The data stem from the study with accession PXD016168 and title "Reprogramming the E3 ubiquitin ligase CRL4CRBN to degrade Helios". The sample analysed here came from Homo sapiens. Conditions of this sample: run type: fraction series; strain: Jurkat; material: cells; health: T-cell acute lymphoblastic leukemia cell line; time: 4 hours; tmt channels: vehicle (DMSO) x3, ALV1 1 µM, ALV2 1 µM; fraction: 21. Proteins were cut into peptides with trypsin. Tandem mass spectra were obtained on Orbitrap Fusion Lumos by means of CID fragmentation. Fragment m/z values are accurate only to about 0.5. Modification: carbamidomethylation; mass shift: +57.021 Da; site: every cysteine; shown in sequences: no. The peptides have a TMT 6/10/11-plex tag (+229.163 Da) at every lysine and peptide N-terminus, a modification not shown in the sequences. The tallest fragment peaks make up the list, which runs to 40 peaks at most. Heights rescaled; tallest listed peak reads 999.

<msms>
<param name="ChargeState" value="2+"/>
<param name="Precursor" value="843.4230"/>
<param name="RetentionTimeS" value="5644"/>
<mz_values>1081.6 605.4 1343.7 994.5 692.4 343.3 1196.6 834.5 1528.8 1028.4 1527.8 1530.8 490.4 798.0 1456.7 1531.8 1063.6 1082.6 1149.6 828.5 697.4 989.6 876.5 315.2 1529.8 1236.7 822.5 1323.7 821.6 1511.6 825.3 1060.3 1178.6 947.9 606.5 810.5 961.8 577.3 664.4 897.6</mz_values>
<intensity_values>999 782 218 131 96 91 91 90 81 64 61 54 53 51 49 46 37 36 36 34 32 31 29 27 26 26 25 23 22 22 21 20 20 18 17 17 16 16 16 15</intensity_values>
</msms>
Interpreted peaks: 697.4 is y6 | 810.5 is y7 | 994.5 is y9 | 1081.6 is y10 | 1196.6 is y11 | 1343.7 is y12 | 343.3 is b1 | 490.4 is b2 | 605.4 is b3 | 692.4 is b4 | 876.5 is b6 | 989.6 is b7 | 1149.6 is b8 | 1236.7 is b9 | 1323.7 is b10 | 1063.6 is y10-H2O | 1178.6 is y11-H2O | 315.2 is a1 | 834.5 is precursor-H2O 2+ | 606.5 is b3 iso1 | 1082.6 is y10 iso1
Matches:
  LFDSPSLCSSSTR (firm, 99%)
PTMs: only the fixed ones; Formula: C68[13C]4H117N18[15N]O25S; Calculated mass: 1684.8293 Da; Mass error: +1.3 ppm; Matched intensity: 81%; Bonds covered: 9 of 12; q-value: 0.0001; Protein: M-phase inducer phosphatase 1 (CDC25A, P30304); Protein positions: 258-270; Species: Homo sapiens; Order taken from the database: P5-S6, S11-R13